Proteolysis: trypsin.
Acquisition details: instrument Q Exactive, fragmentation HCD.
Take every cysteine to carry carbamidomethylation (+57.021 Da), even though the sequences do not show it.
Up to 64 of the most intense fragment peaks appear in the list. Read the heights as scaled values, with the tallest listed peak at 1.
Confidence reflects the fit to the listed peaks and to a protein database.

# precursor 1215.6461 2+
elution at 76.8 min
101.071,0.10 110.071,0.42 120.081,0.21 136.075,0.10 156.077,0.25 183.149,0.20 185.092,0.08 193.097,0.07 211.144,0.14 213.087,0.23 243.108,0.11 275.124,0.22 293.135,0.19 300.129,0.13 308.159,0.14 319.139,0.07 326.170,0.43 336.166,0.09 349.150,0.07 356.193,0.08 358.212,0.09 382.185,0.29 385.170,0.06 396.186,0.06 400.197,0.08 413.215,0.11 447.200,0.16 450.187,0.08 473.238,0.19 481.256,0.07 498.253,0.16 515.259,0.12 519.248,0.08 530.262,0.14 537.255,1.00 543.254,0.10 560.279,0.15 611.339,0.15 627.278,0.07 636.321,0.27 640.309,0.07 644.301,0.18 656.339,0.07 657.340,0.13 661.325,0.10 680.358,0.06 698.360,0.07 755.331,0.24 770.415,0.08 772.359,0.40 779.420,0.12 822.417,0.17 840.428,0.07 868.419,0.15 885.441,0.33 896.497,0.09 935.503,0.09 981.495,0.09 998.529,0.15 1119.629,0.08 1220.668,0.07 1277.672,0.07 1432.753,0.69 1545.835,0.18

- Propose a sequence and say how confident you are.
  DPIFGNQIIPDTAILSVVPFHH (0.99)

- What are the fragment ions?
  {"101.071": "immonium Q", "110.071": "immonium H", "120.081": "immonium F", "156.077": "y(1)", "183.149": "PI-CO internal", "185.092": "a(2)", "211.144": "PI internal", "213.087": "b(2)", "243.108": "NQ internal", "275.124": "y(2)-H2O", "293.135": "y(2)", "300.129": "GNQ internal", "308.159": "b(3)-H2O", "319.139": "FGN internal", "326.170": "b(3)", "356.193": "NQI internal", "358.212": "PIF internal", "382.185": "PFH internal", "385.170": "PDTA internal", "413.215": "GNQI internal", "447.200": "FGNQ internal", "473.238": "b(4)", "481.256": "VPFH internal", "498.253": "PDTAI internal", "519.248": "y(4)-H2O", "530.262": "b(5)", "537.255": "y(4)", "611.339": "PDTAIL internal", "627.278": "b(6)-NH3", "636.321": "y(5)", "644.301": "b(6)", "755.331": "b(7)-NH3", "772.359": "b(7)", "822.417": "y(7)", "868.419": "b(8)-NH3", "885.441": "b(8)", "935.503": "y(8)", "981.495": "b(9)-NH3", "998.529": "b(9)", "1119.629": "y(10)", "1220.668": "y(11)", "1432.753": "y(13)", "1545.835": "y(14)"}

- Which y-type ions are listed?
  y1, y2, y4, y5, y7, y8, y10, y11, y13 and y14.